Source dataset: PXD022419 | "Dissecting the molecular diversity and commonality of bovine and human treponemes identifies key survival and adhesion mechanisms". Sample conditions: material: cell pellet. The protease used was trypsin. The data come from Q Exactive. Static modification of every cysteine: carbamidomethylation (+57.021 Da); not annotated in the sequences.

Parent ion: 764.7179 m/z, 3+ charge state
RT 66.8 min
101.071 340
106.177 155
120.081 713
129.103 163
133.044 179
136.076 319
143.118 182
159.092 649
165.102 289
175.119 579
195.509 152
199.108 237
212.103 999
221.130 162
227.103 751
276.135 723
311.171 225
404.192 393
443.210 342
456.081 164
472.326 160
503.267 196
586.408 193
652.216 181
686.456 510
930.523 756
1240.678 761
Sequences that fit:
#1 FQQVYCPEPNVEDTIAILR	90%
Calculated monoisotopic mass: 2291.1256 Da; Precursor error: +2.7 ppm; Share of listed intensity explained: 75%; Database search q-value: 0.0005; Protein: Chaperone protein ClpB (clpB, A0AA87TF51); Neutral mass: 2291.132 Da; Residues the ladder does not order: F1-Q2, Y5-E8, P9-V11, E12-D13, T14-I15, A16-L18
Marked peaks:
101.071 immonium Q
120.081 immonium F
133.044 immonium C(cam)
136.076 immonium Y
175.119 y1
199.108 int. PE-CO
212.103 int. PN
227.103 int. PE
276.135 b2
311.171 int. PNV
404.192 b3
472.326 y4
503.267 b4
686.456 y6
930.523 y8
1240.678 y11